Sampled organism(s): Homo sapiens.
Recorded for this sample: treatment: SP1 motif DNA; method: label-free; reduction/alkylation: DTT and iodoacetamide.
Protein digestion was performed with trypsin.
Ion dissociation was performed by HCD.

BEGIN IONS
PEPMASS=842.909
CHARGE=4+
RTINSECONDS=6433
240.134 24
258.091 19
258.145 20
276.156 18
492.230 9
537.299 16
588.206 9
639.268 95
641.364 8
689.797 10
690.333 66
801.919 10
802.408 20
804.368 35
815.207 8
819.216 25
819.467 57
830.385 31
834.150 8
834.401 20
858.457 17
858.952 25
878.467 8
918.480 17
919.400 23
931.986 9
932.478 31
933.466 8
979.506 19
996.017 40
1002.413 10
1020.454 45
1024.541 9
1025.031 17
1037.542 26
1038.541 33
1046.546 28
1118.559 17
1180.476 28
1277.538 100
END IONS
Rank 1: EKAQALEELTGFRELFQTPC(cam)TDNPTTDEK
Estimated probability: 99%
Mods: carbamidomethylation on C20; Molecular formula: C144H226N38O53S; Cleavages seen: 14 of 28; From protein: Proliferation marker protein Ki-67 (MKI67, P46013); Position in protein: 1824-1852; Order taken from the database: E1-K2, A3-L6, E7-E14, P24-T25, T26-D27, E28-K29
Fragment matches: 240.134: b2-18 | 258.091: PC(cam) internal | 258.145: b2 | 276.156: y2 | 492.230: y4 | 588.206: PC(cam)TDN internal | 639.268: y11^2+ | 641.364: b6 | 689.797: y12^2+ | 690.333: y6 | 801.919: b14^2+ | 804.368: y7 | 858.457: b15^2+ | 858.952: b15^2+ M+1 | 919.400: y8 | 931.986: b16^2+ | 996.017: b17^2+ | 1020.454: y9 | 1037.542: b18-18^2+ | 1046.546: b18^2+ | 1180.476: y10 | 1277.538: y11